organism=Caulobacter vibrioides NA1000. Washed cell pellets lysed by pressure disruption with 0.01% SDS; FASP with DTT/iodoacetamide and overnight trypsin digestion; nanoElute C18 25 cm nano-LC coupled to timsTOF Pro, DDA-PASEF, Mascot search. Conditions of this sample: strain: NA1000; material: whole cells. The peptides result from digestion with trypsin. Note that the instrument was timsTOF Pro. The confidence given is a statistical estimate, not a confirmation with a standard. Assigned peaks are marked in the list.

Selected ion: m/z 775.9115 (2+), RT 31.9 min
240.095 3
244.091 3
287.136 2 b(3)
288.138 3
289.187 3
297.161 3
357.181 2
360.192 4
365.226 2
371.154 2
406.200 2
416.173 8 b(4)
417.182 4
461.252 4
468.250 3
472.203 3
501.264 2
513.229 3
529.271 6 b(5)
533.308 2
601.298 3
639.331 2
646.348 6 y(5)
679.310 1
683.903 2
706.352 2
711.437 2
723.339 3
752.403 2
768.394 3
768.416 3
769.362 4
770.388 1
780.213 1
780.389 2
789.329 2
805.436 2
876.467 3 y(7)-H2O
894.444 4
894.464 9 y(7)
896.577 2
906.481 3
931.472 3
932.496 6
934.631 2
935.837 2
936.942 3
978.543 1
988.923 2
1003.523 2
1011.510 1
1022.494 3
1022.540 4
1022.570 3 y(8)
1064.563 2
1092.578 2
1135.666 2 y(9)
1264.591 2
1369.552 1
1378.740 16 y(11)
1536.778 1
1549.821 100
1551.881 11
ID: TANEIKTFTQEIR 0.99
Modifications: none
Molecular formula: C67H111N19O23
Theoretical neutral mass: 1549.8100 Da
Error: -1.0 ppm
Backbone bonds with an ion: 6 of 12
Organism: Caulobacter vibrioides
Observed mass: 1549.808 Da
Order not fixed by the main ion series: T1-A2, T7-F8, T9-R13